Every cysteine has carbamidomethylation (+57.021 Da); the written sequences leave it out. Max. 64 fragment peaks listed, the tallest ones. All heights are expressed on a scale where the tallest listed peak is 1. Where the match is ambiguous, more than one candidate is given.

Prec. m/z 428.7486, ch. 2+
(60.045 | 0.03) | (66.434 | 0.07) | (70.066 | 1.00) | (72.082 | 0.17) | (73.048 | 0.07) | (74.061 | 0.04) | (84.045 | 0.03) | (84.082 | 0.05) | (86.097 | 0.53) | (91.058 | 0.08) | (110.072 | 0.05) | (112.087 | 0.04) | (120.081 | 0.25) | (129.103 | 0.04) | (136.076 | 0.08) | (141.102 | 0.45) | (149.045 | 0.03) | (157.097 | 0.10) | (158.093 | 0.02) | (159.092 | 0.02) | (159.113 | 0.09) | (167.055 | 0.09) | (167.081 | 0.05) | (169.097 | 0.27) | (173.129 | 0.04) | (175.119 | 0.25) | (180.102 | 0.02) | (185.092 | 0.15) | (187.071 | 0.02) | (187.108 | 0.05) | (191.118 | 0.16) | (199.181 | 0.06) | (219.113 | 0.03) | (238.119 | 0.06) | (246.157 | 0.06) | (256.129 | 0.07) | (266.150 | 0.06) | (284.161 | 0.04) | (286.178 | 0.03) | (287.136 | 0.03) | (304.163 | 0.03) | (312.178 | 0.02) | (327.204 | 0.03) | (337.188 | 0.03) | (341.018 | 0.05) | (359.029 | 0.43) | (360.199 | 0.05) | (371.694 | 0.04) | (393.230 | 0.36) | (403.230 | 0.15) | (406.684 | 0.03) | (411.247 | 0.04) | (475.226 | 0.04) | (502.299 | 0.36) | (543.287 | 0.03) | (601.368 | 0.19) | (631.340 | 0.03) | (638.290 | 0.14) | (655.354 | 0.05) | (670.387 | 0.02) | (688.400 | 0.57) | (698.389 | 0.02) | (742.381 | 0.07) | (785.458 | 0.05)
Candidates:
1. APSVVVER [0.99]
PTMs: none | Formula: C37H65N11O12 | Theoretical neutral mass: 855.4814 Da | Error: +1.4 ppm | From protein: Deoxyguanosinetriphosphate triphosphohydrolase-like protein (Pden_0927, A1B0J4) | Location: 308-315 | Protein's organism: Paracoccus denitrificans | Order taken from the database: none
What each peak is:
70.066: P immonium
688.400: y6
141.102: a2
393.230: y7 2+
502.299: y4
169.097: b2
175.119: y1
601.368: y5
72.082: V immonium
403.230: y3
185.092: int. PS
157.097: int. PS-CO
159.113: int. SV-CO
256.129: b3
266.150: int. PSV-H2O
238.119: b3-H2O
167.081: int. PS-H2O
187.108: int. SV
785.458: y7
284.161: int. PSV
112.087: R-NH3 immonium
304.163: y2
60.045: S immonium
84.045: E-H2O immonium
286.178: int. SVV
287.136: y2-NH3
337.188: b4-H2O
670.387: y6-H2O
158.093: y1-NH3

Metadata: The sample is from Paracoccus denitrificans PD1222. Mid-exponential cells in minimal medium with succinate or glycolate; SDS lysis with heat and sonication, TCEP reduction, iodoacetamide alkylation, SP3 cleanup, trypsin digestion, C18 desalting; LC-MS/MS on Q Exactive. The sample: strain: PD1222; material: cells; time: mid-exponential phase; extract: SDS lysate, tryptic peptides (SP3). For digestion, trypsin was used. What were the spectra measured on? Q Exactive.